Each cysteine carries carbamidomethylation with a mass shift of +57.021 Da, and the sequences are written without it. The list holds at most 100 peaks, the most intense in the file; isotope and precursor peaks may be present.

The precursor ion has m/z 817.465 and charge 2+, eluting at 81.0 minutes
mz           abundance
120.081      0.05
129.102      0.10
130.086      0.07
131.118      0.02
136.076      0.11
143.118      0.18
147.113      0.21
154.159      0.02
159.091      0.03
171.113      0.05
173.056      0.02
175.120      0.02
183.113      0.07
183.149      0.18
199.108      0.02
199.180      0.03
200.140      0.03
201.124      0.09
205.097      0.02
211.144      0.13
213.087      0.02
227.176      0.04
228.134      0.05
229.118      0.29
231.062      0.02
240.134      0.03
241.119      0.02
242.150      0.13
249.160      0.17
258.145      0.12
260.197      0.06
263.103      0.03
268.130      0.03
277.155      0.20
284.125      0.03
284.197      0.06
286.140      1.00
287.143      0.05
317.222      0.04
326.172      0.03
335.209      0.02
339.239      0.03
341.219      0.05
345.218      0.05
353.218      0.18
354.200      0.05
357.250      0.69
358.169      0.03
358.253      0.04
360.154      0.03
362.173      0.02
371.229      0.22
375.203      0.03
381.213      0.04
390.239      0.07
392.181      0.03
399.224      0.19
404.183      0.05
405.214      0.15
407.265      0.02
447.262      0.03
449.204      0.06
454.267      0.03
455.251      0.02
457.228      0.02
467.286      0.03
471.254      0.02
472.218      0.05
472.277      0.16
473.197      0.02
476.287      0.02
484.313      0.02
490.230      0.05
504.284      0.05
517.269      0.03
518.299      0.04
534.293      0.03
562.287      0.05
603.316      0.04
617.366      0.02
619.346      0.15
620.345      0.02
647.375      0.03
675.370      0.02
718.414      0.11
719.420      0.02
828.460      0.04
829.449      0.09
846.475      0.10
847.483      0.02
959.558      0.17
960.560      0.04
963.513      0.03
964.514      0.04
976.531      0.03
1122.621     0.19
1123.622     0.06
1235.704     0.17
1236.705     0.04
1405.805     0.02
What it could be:
#1 IDGILYLQVFDPIK (0.99)
Mods: none
Chemical formula: C79H124N16O21
Calculated mass: 1632.9127 Da
Explained intensity: 84%
Bonds covered: 12 of 13
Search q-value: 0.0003
Residues the ladder does not order: I1-D2
Annotation: 120.081 = imm(F), 129.102 = y1-H2O, 130.086 = y1-NH3, 136.076 = imm(Y), 143.118 = internal-GI-CO, 147.113 = y1, 171.113 = internal-GI, 173.056 = internal-DG, 183.149 = internal-PI-CO, 199.180 = internal-IL-CO, 200.140 = internal-QV-CO, 201.124 = a2, 211.144 = internal-PI, 213.087 = internal-DP, 227.176 = internal-IL, 228.134 = internal-QV, 229.118 = b2, 242.150 = internal-LQ, 249.160 = internal-LY-CO, 258.145 = a3, 260.197 = y2, 263.103 = internal-FD, 268.130 = b3-H2O, 277.155 = internal-LY, 284.197 = internal-GIL, 286.140 = b3, 287.143 = b3 iso1, 326.172 = internal-DPI, 339.239 = y3-H2O, 341.219 = internal-LQV, 357.250 = y3, 358.253 = y3 iso1, 360.154 = internal-FDP, 362.173 = internal-VFD, 371.229 = a4, 375.203 = internal-QVF, 381.213 = b4-H2O, 390.239 = internal-ILY, 399.224 = b4, 405.214 = internal-YLQ, 447.262 = internal-GILY, 454.267 = y4-H2O, 455.251 = y4-NH3, 472.277 = y4, 490.230 = internal-QVFD, 504.284 = internal-YLQV, 518.299 = internal-LYLQ, 619.346 = y5, 620.345 = y5 iso1, 647.375 = a6, 675.370 = b6, 718.414 = y6, 719.420 = y6 iso1, 828.460 = y7-H2O, 829.449 = y7-NH3, 846.475 = y7, 847.483 = y7 iso1, 959.558 = y8, 960.560 = y8 iso1, 1122.621 = y9, 1123.622 = y9 iso1, 1235.704 = y10, 1236.705 = y10 iso1, 1405.805 = y12

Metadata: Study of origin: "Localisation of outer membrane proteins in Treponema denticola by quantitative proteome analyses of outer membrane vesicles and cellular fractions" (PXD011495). Sampled organism(s): Treponema denticola ATCC 35405. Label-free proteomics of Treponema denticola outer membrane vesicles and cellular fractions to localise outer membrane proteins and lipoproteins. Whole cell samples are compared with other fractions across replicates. The sample: strain: ATCC 35405. The digest was prepared with trypsin. MS2 spectra: HCD, acquired on Q Exactive.